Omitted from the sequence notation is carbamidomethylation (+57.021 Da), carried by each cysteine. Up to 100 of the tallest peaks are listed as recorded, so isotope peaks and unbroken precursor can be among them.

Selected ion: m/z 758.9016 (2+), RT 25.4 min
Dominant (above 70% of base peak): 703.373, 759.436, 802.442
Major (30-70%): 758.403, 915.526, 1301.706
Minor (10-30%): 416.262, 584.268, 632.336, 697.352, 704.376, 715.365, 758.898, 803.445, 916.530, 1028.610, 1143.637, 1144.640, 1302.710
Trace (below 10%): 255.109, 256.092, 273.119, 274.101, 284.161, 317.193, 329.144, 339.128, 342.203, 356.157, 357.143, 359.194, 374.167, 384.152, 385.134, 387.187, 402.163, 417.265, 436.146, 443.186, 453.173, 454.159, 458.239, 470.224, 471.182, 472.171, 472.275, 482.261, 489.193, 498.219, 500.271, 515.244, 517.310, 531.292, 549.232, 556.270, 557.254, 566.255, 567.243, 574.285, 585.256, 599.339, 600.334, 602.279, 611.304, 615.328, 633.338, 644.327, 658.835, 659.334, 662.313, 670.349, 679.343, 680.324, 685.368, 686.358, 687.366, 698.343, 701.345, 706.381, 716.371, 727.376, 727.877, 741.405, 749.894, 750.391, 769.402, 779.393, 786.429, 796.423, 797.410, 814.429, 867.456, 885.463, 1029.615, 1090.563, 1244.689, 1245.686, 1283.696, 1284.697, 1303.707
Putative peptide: SQGTDLLVATDVAAR (prob. 99%)
Calculated mass: 1515.7893 Da
Precursor error: -0.4 ppm
Intensity explained: 73%
Backbone bonds with an ion: 11 of 14
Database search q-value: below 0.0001
From protein: DEAD-box ATP-dependent RNA helicase RhpA (deaD, Q1D5I0)
Location: 336-350
Organism: Myxococcus xanthus
Order taken from the database: S1-Q2, A13-R15
Fragment annotation: 317.19 y3, 416.26 y4, 531.29 y5, 632.34 y6, 703.37 y7, 802.44 y8, 915.53 y9, 1028.61 y10, 1143.64 y11, 1244.69 y12, 1301.71 y13, 273.12 b3, 374.17 b4, 489.19 b5, 602.28 b6, 715.37 b7, 814.43 b8, 885.46 b9, 685.37 y7-H2O, 1283.70 y13-H2O, 706.38 y14-H2O 2+, 255.11 b3-H2O, 256.09 b3-NH3, 356.16 b4-H2O, 357.14 b4-NH3, 471.18 b5-H2O, 472.17 b5-NH3, 584.27 b6-H2O, 585.26 b6-NH3, 697.35 b7-H2O, 698.34 b7-NH3, 796.42 b8-H2O, 797.41 b8-NH3, 867.46 b9-H2O, 574.29 a6, 687.37 a7, 749.89 p-H2O 2+, 758.90 p 2+, 274.10 int. GTD, 342.20 int. DLL, 387.19 int. GTDL, 402.16 int. QGTD, 417.27 y4 isotope, 633.34 y6 isotope, 704.38 y7 isotope, 716.37 b7 isotope, 750.39 p-H2O 2+ isotope, 803.45 y8 isotope, 916.53 y9 isotope, 1029.62 y10 isotope, 1144.64 y11 isotope, 1245.69 y12 isotope, 1284.70 y13-H2O isotope, 1302.71 y13 isotope, 1303.71 y13 2nd isotope

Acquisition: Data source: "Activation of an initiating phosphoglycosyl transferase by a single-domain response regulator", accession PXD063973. Sample organism: Myxococcus xanthus DK 1622. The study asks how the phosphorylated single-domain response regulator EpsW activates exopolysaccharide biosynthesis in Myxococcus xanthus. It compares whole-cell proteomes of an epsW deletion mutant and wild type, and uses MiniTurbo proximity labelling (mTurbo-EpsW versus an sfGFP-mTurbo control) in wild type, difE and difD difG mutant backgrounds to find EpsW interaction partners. Sample conditions: strain: DK1622 background; material: cells. The sample was digested using trypsin. Fragment spectra were generated by HCD and measured on Orbitrap Exploris 480.